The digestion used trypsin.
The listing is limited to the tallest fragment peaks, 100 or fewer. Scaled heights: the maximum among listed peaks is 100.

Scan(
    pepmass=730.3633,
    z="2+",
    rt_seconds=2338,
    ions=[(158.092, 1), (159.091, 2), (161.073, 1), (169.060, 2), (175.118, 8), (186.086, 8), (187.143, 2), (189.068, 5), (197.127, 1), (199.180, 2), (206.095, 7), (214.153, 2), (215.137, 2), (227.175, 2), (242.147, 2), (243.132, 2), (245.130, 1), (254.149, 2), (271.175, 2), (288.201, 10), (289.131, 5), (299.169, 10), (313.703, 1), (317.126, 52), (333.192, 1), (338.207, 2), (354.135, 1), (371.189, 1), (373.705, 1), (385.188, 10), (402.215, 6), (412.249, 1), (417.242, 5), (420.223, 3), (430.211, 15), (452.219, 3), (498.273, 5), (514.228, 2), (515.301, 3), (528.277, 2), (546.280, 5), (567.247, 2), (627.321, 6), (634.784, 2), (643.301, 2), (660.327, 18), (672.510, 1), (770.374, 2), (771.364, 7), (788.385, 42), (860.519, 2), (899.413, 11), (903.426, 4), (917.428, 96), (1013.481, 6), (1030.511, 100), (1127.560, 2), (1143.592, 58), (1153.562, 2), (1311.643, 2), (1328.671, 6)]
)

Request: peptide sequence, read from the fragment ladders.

The precursor appears at m/z 730.3633 with charge 2+; its neutral mass is 1458.712 Da.

y-ion ladder, read starting at the C-terminus, from H2O plus a proton (19.018):
y1 175.118: +156.100 = R
y2 288.201: +113.083 = L/I
y3 417.242: +129.041 = E
y4 546.280: +129.038 = E
y5 660.327: +114.047 = N
y6 788.385: +128.058 = Q
y7 917.428: +129.043 = E
y8 1030.511: +113.083 = L/I
y9 1143.592: +113.081 = L/I
y11 1328.671: +185.079 = tentatively A + N, or G + Q, order unknown
MH+ - last y ion: 131.05 = M

The b-ion series, read from the N-terminus, with a start of 1.007 (one proton):
b2 189.068: +188.061 = tentatively G + M, or S + T, order unknown
b3 317.126: +128.058 = Q
b4 430.211: +113.085 = L/I

b 189.068 plus y 1328.671 differs from the neutral mass plus two protons by 57.01 = G

MGQLLEQNEELR matches; calculated mass 1458.714 Da. Telling L from I takes more than these masses.

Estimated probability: 0.99
Matched peaks: 175.118 y1, 288.201 y2, 417.242 y3, 546.280 y4, 660.327 y5, 788.385 y6, 917.428 y7, 1030.511 y8, 1143.592 y9, 1328.671 y11, 189.068 b2, 317.126 b3, 430.211 b4, 158.092 y1-17, 271.175 y2-17, 528.277 y4-18, 643.301 y5-17, 770.374 y6-18, 771.364 y6-17, 899.413 y7-18, 1013.481 y8-17, 627.321 y10-18^2, 1311.643 y11-17, 161.073 a2, 289.131 a3, 402.215 a4, 186.086 int(GQ), 199.180 int(LL-28), 214.153 int(QL-28), 215.137 int(LE-28), 227.175 int(LL), 242.147 int(QL), 243.132 int(LE), 299.169 int(GQL), 371.189 int(LEQ)